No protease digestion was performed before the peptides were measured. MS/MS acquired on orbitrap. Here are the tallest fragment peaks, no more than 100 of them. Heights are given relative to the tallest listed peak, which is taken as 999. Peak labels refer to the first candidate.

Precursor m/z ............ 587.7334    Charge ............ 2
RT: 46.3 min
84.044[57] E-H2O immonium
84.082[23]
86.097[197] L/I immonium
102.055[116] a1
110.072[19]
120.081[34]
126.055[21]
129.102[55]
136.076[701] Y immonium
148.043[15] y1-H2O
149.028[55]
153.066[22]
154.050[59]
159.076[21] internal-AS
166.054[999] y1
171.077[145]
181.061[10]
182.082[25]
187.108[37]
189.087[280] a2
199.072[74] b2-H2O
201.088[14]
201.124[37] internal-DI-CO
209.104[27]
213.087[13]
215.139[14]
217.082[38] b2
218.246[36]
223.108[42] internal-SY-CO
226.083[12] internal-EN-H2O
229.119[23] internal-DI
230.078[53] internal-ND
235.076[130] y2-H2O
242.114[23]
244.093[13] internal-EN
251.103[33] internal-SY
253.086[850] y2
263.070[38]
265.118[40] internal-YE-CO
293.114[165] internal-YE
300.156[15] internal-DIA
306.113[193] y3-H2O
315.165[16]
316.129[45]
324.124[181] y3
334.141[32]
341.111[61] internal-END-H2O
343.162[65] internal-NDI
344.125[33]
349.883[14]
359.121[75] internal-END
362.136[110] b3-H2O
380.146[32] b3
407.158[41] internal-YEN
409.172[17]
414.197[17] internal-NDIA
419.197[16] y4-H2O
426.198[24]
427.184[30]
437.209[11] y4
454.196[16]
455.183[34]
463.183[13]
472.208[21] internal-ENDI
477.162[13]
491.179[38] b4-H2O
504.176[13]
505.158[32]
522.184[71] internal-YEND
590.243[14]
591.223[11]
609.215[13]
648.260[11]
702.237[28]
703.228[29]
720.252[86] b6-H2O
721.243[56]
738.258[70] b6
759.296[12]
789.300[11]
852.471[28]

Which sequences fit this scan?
{"ESYENDIASM[+15.9949]": "confident"}

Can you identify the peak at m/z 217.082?
It is b2 at m/z 217.082: the first 2 residues (ES), charge 1+.